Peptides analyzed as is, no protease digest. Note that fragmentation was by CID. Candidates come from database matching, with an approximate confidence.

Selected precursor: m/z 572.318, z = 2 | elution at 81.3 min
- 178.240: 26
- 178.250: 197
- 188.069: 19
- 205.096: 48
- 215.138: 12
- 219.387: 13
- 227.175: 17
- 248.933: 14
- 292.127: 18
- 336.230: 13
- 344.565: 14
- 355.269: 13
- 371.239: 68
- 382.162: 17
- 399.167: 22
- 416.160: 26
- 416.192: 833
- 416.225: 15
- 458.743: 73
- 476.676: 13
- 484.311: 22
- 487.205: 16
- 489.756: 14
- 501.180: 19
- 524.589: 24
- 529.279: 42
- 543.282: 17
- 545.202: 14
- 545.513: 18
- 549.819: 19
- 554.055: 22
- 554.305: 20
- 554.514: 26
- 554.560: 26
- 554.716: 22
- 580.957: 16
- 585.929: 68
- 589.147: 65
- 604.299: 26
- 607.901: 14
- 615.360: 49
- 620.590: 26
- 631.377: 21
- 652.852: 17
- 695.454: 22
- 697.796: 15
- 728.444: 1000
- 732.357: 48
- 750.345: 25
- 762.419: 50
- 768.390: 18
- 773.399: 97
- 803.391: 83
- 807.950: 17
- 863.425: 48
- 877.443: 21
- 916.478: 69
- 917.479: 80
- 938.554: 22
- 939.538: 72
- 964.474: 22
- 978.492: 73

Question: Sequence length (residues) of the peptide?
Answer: A total of 9 residues.

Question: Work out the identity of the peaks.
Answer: y1 +W 205.096, y3 +PN 416.192, y4 +L 529.279, y6 +PF 773.399, b3 +RIT 371.239, b5 +PF 615.360, b6 +L 728.444, b8 +PN 939.538, y3-NH3 399.167, int. IT 215.138

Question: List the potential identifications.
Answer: RITPFLPNW, probability 0.99
Another precursor seems to contribute: YVDPQFLTY/2 at m/z 573.28, with y4 543.282, b6 750.345, y6 768.390, b7 863.425, b8 964.474